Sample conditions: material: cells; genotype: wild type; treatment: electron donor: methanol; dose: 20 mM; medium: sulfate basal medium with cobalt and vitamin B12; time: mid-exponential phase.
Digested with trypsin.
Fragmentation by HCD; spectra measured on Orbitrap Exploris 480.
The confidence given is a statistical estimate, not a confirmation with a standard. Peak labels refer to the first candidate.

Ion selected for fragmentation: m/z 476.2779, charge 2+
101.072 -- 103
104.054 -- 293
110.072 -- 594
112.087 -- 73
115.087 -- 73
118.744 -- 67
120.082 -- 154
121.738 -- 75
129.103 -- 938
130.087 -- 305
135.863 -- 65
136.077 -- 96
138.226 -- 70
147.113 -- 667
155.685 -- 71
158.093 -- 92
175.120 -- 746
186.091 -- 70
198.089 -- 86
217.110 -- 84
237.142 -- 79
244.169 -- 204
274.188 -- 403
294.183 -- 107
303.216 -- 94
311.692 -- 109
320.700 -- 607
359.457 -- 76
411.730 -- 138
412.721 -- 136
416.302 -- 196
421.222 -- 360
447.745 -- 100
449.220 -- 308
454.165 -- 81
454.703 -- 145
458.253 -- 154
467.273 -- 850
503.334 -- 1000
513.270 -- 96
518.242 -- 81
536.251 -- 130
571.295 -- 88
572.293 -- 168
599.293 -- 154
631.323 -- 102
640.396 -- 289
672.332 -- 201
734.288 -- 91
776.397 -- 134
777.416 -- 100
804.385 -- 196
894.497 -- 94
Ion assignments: 101.072 = Q immonium, 110.072 = H immonium, 112.087 = R-NH3 immonium, 158.093 = y1-NH3, 175.120 = y1, 303.216 = y2, 311.692 = y5-H2O 2+, 320.700 = y5 2+, 416.302 = y3, 421.222 = a4, 449.220 = b4, 467.273 = prec-H2O 2+, 503.334 = y4, 518.242 = b5-H2O, 536.251 = b5, 631.323 = b6-H2O, 640.396 = y5
Proposed peptide: (-17.03)-QSLHSLKR (98%)
Mods: cyclisation to pyroglutamate on the N-terminus
Matched intensity: 49%
Bonds covered: 5 of 7
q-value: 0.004
Source protein: Radical SAM protein (C3Y92_20075, A0A4P6HQR8)
Order taken from the database: Q1-L3